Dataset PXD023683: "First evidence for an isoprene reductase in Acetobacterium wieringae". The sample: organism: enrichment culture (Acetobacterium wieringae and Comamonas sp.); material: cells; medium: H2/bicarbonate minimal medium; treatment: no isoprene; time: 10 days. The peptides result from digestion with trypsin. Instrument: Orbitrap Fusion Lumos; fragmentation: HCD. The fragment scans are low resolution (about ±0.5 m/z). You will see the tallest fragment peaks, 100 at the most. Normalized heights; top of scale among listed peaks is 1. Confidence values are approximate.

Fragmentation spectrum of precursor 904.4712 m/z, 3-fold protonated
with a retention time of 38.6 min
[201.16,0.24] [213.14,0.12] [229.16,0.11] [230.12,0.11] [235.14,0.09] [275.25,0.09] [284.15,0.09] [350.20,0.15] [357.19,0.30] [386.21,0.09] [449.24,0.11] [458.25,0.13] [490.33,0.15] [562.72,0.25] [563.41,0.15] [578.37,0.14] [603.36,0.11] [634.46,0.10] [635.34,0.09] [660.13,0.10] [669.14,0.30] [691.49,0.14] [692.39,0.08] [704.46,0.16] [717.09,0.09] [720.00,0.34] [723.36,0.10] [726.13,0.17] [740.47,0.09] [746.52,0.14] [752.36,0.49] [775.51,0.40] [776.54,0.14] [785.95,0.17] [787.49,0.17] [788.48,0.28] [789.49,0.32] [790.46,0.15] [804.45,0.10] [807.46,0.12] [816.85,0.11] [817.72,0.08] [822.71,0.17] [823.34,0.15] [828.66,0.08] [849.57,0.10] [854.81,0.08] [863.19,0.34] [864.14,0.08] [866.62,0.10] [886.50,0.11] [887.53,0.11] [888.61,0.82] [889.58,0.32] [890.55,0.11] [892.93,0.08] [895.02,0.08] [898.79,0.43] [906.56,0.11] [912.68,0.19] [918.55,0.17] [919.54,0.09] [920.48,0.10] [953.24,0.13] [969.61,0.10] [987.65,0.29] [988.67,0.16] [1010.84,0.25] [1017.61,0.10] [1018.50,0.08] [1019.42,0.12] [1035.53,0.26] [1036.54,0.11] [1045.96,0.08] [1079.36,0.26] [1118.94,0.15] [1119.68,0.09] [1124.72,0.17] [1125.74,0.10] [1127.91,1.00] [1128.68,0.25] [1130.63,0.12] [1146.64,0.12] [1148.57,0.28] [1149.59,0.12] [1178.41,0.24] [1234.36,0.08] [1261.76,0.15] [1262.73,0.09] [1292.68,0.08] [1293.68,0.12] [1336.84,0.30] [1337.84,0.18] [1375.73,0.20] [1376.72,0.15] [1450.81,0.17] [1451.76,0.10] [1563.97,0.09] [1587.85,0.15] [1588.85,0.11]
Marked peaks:
  275.25 y3
  490.33 y5
  603.36 y6
  704.46 y7
  775.51 y8
  888.61 y9
  987.65 y10
  1124.72 y11
  1336.84 y13
  669.14 y13++
  1450.81 y14
  726.13 y14++
  1563.97 y15
  953.24 y18++
  1010.84 y19++
  1079.36 y20++
  720.00 y20+++
  1127.91 y21++
  752.36 y21+++
  1178.41 y22++
  828.66 y23+++
  229.16 b2
  357.19 b3
  458.25 b4
  692.39 b6
  807.46 b7
  906.56 b8
  1035.53 b9
  1148.57 b10
  1261.76 b11
  1375.73 b12
  1587.85 b14
  863.19 b15++
  912.68 b16++
  386.21 y4-NH3
  789.49 b7-H2O
  1130.63 b10-H2O
  1045.96 b19-H2O++
  201.16 a2 or y2-NH3
  898.79 prec-H2O+++
  776.54 y8 isotope
  790.46 b7-H2O isotope
  889.58 y9 isotope
  988.67 y10 isotope
  1036.54 b9 isotope
  1125.74 y11 isotope
  1149.59 b10 isotope
  1262.73 b11 isotope
  1337.84 y13 isotope
  1376.72 b12 isotope
  1451.76 y14 isotope
  1588.85 b14 isotope
Candidate: DIQTPHDVEIINPDHVIATLSQGAK - high
Mass error: -0.3 ppm | Matched intensity: 67% | Measured neutral mass: 2710.392 Da | Order not fixed by the main ion series: D1-I2, P13-D14, S21-Q22, G23-K25